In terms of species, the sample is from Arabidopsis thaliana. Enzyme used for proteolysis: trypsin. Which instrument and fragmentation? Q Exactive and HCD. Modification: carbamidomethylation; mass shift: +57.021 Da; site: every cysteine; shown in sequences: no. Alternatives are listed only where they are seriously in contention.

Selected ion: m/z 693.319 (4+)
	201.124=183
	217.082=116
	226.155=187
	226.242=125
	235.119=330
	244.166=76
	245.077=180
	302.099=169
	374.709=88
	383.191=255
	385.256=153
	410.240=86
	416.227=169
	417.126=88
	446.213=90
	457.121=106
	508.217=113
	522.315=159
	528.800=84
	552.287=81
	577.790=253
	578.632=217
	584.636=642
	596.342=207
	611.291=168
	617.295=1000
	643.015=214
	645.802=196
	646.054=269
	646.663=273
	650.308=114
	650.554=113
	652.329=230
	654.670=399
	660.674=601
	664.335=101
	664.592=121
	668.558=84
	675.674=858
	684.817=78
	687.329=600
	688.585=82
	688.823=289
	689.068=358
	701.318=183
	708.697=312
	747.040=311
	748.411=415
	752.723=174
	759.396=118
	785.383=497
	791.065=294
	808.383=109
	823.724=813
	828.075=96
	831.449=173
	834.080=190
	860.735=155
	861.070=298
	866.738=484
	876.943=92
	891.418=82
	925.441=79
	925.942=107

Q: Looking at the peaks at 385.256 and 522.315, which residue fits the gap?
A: A residue mass of 137.059, that of histidine (H), matches the observed gap of 137.059.

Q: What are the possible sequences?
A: GDEDDDVSPRPFGTQPKT(ph)PEHPLR
Certainty: firm, 99%

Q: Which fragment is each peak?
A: 302.099 is b3, 374.709 is y6++, 385.256 is y3, 416.227 is y7-H3PO4++, 417.126 is b4, 522.315 is y4, 528.800 is y9-H3PO4++, 577.790 is y9++, 646.663 is y16+++, 650.308 is y22++++, 650.554 is y22++++ isotope, 675.674 is y17+++, 708.697 is y18+++, 747.040 is y19+++, 748.411 is y6, 785.383 is y20+++, 823.724 is y21+++, 831.449 is y7-H3PO4, 866.738 is y22+++